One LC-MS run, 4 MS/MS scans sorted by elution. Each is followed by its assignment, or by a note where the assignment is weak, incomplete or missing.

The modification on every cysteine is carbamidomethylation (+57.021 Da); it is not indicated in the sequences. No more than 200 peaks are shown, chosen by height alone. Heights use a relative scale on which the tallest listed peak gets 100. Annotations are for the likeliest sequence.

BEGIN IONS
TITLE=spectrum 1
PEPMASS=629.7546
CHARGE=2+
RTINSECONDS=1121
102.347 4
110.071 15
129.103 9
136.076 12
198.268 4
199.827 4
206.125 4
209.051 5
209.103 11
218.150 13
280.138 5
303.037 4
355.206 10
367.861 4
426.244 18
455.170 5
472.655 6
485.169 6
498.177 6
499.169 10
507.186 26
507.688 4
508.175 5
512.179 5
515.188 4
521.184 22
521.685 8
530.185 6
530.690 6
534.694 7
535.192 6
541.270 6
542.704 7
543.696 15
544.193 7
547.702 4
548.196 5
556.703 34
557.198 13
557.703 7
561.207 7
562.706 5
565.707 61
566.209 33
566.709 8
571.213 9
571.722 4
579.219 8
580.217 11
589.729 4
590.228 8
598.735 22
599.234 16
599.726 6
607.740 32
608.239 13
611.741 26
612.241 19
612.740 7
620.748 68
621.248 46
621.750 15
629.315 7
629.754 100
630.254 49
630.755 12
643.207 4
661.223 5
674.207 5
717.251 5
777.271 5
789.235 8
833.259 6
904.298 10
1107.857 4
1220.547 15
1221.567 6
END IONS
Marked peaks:
218.15	y2 +AK
355.21	y3 +H
426.24	y4 +A
579.22	y5 +D[Cation:Ca]
455.17	y8 2+ +NTD
580.22	y10 2+ +SY
833.26	b7
904.30	b8 +A
521.18	b9 2+ +H
556.70	b10 2+ +A
129.10	y1-H2O
561.21	y5-H2O
777.27	y7-H2O
571.21	y10-H2O 2+
512.18	b9-H2O 2+
547.70	b10-H2O 2+
620.75	prec-H2O 2+
629.75	prec 2+
209.10	internal-AH
280.14	internal-AHA
110.07	imm H
136.08	imm Y
521.69	b9 2+ M+1
621.25	prec-H2O 2+ M+1
621.75	prec-H2O 2+ M+2
630.25	prec 2+ M+1
630.76	prec 2+ M+2
Best candidate: VSYNTDDAHAK + a calcium ion in place of two protons (+37.947 Da) (site open)
Probability correct: 0.90
Protein match: Oligopeptide ABC transporter (Binding lipoprotein) (BATR1942_03350, A0ABM5LUU7) | Protein positions: 393-403 | Organism: Bacillus atrophaeus

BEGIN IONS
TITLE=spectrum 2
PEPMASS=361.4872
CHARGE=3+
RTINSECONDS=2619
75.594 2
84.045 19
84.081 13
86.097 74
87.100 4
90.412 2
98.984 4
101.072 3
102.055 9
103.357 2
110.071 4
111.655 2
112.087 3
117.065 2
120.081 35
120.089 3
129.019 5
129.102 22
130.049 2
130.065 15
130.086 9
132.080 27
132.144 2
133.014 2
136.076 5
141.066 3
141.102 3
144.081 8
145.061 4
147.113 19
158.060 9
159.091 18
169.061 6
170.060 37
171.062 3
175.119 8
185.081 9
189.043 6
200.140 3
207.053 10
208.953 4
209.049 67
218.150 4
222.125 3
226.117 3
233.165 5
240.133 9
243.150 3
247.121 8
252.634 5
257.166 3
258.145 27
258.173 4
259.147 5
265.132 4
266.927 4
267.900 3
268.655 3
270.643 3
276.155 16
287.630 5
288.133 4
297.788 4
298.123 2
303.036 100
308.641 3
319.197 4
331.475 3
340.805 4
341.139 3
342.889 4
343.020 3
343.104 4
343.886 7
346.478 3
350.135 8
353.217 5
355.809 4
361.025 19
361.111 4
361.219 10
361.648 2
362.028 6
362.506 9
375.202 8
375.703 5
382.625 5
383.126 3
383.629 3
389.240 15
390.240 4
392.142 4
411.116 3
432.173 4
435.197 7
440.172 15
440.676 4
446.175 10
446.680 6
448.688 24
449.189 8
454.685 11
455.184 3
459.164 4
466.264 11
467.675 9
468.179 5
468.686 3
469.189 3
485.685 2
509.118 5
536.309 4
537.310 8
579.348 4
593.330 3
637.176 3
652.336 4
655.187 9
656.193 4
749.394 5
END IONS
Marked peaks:
411.12	y3 +PE[Cation:Ca]Q
655.19	y5 +ED
392.14	y6 2+ +K
448.69	y7 2+ +I
468.69	b7 2+
130.05	y1-NH3
509.12	y4-NH3
637.18	y5-H2O
440.17	y7-NH3 2+
270.64	b4-NH3 2+
355.81	prec-NH3 3+
84.05	imm E-H2O
84.08	imm K-NH3
86.10	imm L/I
101.07	imm Q
102.06	imm E
159.09	imm W
87.10	imm L/I M+1
440.68	y7-NH3 2+ M+1
449.19	y7 2+ M+1
469.19	b7 2+ M+1
656.19	y5 M+1
Best candidate: WIKEDPEQ + a calcium ion in place of two protons (+37.947 Da) (site open)
Probability correct: 0.40
Not ruled out: anything else 0.60

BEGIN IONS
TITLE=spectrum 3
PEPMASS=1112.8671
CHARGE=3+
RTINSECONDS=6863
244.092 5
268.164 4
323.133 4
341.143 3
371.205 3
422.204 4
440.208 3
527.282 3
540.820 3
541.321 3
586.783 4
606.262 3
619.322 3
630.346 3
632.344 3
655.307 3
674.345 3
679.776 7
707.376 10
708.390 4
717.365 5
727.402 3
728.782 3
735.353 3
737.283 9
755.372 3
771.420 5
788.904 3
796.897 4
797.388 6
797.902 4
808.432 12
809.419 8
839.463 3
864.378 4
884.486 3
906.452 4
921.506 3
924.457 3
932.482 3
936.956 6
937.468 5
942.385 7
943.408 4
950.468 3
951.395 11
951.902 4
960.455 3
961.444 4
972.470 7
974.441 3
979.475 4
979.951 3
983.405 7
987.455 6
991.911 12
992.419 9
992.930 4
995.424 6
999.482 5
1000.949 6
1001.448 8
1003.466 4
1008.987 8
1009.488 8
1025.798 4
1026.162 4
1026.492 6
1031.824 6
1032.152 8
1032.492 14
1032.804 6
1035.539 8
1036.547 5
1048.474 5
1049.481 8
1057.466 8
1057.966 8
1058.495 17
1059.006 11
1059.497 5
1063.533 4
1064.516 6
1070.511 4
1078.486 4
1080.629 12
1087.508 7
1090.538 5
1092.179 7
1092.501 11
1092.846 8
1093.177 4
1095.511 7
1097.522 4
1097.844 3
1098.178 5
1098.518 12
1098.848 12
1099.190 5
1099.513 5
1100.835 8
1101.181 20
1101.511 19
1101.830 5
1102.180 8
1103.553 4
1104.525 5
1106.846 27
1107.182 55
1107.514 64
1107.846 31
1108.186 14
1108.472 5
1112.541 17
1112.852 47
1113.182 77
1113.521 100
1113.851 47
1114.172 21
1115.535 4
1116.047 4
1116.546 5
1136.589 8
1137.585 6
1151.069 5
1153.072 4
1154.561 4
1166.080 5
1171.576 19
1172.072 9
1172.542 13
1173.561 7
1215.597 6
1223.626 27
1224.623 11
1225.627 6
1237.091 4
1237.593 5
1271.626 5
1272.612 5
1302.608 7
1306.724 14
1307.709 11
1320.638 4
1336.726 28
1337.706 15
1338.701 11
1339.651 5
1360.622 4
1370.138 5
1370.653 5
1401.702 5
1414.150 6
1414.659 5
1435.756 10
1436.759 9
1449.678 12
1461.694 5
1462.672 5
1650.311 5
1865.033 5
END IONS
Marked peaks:
707.38	y7
808.43	y8 +T
921.51	y9 +L
1035.54	y10 +N
1136.59	y11 +T
1223.63	y12 +S
1336.73	y13 +I
1435.76	y14 +V
839.46	y16 2+ +NK
932.48	y17 2+ +W
1008.99	y18 2+ +D[Cation:K]
1171.58	y21 2+ +PLD
1237.09	y22 2+ +M
1370.14	y24 2+ +HE
999.48	y27 3+ +VAS
1031.82	y28 3+ +P
244.09	b2 +EN
341.14	b3 +P
440.21	b4 +V
735.35	b7 +ASH
864.38	b8 +E
995.42	b9 +M
737.28	b13 2+
951.40	b16 2+ +WNK
1000.95	b17 2+ +V
1057.47	b18 2+ +I
632.34	y6-H2O
323.13	b3-H2O
422.20	b4-H2O
728.78	b13-NH3 2+
942.39	b16-H2O 2+
991.91	b17-H2O 2+
1048.47	b18-H2O 2+
1106.85	prec-H2O 3+
1112.85	prec 3+
268.16	internal-PVA
951.90	b16 2+ M+1
992.42	b17-H2O 2+ M+1
1001.45	b17 2+ M+1
1009.49	y18 2+ M+1
1032.15	y28 3+ M+1
1032.49	y28 3+ M+2
1036.55	y10 M+1
1057.97	b18 2+ M+1
1107.18	prec-H2O 3+ M+1
1107.51	prec-H2O 3+ M+2
1107.85	prec-H2O 3+ M+3
1113.18	prec 3+ M+1
1113.52	prec 3+ M+2
1113.85	prec 3+ M+3
1137.59	y11 M+1
1172.07	y21 2+ M+1
1224.62	y12 M+1
1225.63	y12 M+2
1237.59	y22 2+ M+1
1436.76	y14 M+1
Best candidate: ENPVASHEMPLDDWNKVISTNLTGAFLGSR with a potassium ion in place of a proton (+37.956 Da); the site is not settled
Probability correct: 0.90
Protein match: Glucose-1-dehydrogenase (BATR1942_20675, A0ABM5M4J9) | Protein positions: 96-125 | Organism: Bacillus atrophaeus

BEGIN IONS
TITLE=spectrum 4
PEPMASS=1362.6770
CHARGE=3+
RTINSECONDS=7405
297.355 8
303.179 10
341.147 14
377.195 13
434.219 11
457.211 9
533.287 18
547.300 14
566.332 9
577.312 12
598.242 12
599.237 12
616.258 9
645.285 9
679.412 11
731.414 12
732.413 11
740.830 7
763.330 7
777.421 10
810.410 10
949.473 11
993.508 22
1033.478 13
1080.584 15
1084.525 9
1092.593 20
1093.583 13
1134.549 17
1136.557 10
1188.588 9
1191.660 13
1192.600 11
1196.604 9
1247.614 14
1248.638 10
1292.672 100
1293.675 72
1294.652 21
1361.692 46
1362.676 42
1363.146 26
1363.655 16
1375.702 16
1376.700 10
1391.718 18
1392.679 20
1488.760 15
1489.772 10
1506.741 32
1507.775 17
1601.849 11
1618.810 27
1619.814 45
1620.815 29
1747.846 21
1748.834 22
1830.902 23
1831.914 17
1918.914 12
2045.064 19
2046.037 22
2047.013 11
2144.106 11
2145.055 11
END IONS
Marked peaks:
533.29	y5
1080.58	y10
1292.67	y12 +PD
1391.72	y13 +V
1506.74	y14 +D
616.26	b6
763.33	b7 +F
1188.59	b11
1918.91	b18
1488.76	y14-H2O
598.24	b6-H2O
599.24	b6-NH3
1293.68	y12 M+1
1489.77	y14-H2O M+1
Best candidate: SVEDNAFLLQAISGVDKMDATSANVDVPDFLSSLTGDIK with an M+3 precursor
Probability correct: 0.55
Not ruled out: SVEDNAFLLQAISGVDKMDATSAN[Deamidated]VDVPDFLSSLTGDIK with an M+2 precursor 0.05; anything else 0.40

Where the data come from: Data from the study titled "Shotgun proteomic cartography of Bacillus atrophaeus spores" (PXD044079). The sample derives from Bacillus atrophaeus ATCC 9372. Shotgun proteomics was used to catalogue the proteome of Bacillus atrophaeus spores, a biological indicator used to test decontamination procedures. Four spore protein samples were analysed. Conditions of this sample: strain: ATCC 9372; material: spores; extract: SDS-PAGE single band, trypsin digest. Enzyme: trypsin. The instrument used was Q Exactive HF.